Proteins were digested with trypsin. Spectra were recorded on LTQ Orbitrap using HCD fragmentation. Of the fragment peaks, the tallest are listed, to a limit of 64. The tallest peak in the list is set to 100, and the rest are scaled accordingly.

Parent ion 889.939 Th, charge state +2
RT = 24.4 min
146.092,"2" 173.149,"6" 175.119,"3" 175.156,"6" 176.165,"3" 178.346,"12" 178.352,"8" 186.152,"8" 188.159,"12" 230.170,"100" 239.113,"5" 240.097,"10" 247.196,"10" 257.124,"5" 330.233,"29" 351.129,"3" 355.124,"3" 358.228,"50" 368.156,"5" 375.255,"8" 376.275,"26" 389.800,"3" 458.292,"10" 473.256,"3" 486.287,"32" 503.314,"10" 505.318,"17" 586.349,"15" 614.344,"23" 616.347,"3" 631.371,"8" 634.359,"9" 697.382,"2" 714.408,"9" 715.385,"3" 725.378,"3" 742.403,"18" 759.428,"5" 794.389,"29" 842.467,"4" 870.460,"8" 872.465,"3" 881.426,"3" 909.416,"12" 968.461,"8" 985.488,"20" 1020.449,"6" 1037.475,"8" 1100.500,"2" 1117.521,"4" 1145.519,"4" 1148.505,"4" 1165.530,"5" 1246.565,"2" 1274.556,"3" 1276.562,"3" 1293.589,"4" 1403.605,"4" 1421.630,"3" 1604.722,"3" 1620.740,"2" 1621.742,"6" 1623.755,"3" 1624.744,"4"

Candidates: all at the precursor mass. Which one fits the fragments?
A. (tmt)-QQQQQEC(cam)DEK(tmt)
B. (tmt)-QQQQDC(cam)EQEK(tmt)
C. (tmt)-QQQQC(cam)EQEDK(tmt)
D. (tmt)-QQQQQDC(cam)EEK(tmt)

The answer is D, (tmt)-QQQQQDC(cam)EEK(tmt). Matched ions (b and y): 14 for A, 12 for B, 10 for C and 17 for D.

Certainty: 99%
Fragment assignments: 376.275 y1 | 505.318 y2 | 634.359 y3 | 794.389 y4 | 909.416 y5 | 1037.475 y6 | 1165.530 y7 | 1293.589 y8 | 358.228 b1 | 486.287 b2 | 614.344 b3 | 742.403 b4 | 870.460 b5 | 985.488 b6 | 1145.519 b7 | 1274.556 b8 | 1403.605 b9 | 616.347 y3-H2O | 1020.449 y6-NH3 | 1148.505 y7-NH3 | 1276.562 y8-NH3 | 725.378 b4-NH3 | 968.461 b6-NH3 | 330.233 a1 | 458.292 a2 | 586.349 a3 | 714.408 a4 | 842.467 a5 | 1117.521 a7 | 1246.565 a8 | 881.426 prec-NH3++ | 257.124 internal-QQ | 230.170 cleaved tag